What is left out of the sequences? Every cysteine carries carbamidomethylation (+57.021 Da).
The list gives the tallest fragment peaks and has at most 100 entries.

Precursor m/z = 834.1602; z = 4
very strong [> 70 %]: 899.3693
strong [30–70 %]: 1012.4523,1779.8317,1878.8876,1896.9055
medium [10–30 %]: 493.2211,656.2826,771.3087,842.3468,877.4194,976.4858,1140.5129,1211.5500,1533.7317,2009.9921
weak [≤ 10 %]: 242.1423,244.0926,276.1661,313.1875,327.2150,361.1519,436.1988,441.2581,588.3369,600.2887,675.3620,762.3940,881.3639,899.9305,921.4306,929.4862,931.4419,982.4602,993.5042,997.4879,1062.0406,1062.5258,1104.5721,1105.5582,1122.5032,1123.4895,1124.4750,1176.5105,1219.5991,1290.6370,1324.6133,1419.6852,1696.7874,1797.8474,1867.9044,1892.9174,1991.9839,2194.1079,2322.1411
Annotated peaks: y2 = 276.1661, y3 = 436.1988, y4 = 493.2211, y5 = 656.2826, y6 = 771.3087, y7 = 842.3468, y8 = 899.3693, y9 = 1012.4523, y10 = 1140.5129, y11 = 1211.5500, y12 = 1324.6133, b3 = 327.2150, b4 = 441.2581, b6 = 675.3620, b7 = 762.3940, b8 = 877.4194, b9 = 976.4858, b10 = 1104.5721, b11 = 1219.5991, b12 = 1290.6370, b13 = 1419.6852, b14 = 1533.7317, b15 = 1696.7874, b16 = 1797.8474, b17 = 1896.9055, b18 = 2009.9921, b19^2 = 1062.0406, b20 = 2194.1079, b21 = 2322.1411, y8-H2O = 881.3639, y10-H2O = 1122.5032, y10-NH3 = 1123.4895, b16-H2O = 1779.8317, b17-H2O = 1878.8876, b18-H2O = 1991.9839, internal EN = 244.0926, internal LAQ = 313.1875
ID: RVANFSSDVKDAENYTVLLAQIGADYGCTR
Reliability: almost certain, 99%
Modifications: only the fixed ones | Formula: C143H225N41O49S | Monoisotopic mass: 3332.6096 Da | Precursor error: +0.6 ppm | Intensity explained: 93% | Organism: Sordaria macrospora | Residues the ladder does not order: R1-A3, F5-S6, T29-R30

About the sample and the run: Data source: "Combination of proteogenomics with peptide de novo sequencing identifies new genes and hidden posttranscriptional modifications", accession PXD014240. The specimen is from Sordaria macrospora. Recorded for this sample: strain: R19027 (wild type); genotype: wild type; genome: PRJNA391581; material: mycelium; time: 7 days; medium: BMM liquid medium; method: trypsin digestion, pH 8. The proteins underwent trypsin digestion.